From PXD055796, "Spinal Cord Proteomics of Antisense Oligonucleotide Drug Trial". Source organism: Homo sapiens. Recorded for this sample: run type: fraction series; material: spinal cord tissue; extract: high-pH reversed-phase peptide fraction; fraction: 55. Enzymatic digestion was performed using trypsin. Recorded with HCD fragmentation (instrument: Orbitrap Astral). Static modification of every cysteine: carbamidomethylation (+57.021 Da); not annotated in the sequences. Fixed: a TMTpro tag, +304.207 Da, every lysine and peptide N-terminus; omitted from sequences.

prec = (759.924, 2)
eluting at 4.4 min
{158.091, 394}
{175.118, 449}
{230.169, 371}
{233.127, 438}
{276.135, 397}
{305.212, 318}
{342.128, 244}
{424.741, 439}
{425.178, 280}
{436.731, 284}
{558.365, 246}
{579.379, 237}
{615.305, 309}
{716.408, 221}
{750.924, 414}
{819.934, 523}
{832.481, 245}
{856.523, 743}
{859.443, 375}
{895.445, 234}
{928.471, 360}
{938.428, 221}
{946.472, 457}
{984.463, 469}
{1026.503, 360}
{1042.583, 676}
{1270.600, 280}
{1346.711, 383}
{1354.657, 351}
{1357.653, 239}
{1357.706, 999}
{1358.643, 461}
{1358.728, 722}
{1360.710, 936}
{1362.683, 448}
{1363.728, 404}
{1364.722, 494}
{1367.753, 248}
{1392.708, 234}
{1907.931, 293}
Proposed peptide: GDGEPVSVVTVR - fairly high, 90%
Mods: only the fixed ones | Theoretical neutral mass: 1517.8374 Da | Share of listed intensity explained: 26% | Bond coverage: 5 of 11 | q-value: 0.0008 | Protein match: FH1/FH2 domain-containing protein 1 (FHOD1, Q9Y613) | Position in protein: 8-19 | Protein's organism: Homo sapiens | Neutral mass: 1517.833 Da | Order not shown by the fragments: G1-D2, G3-E4, P5-V6, V8-V11
Identified fragments: {"158.091": "y1-NH3", "175.118": "y1", "305.212": "whole tag", "750.924": "precursor-H2O(2+)", "856.523": "y8", "859.443": "b6", "928.471": "b7-H2O", "946.472": "b7", "1042.583": "y10"}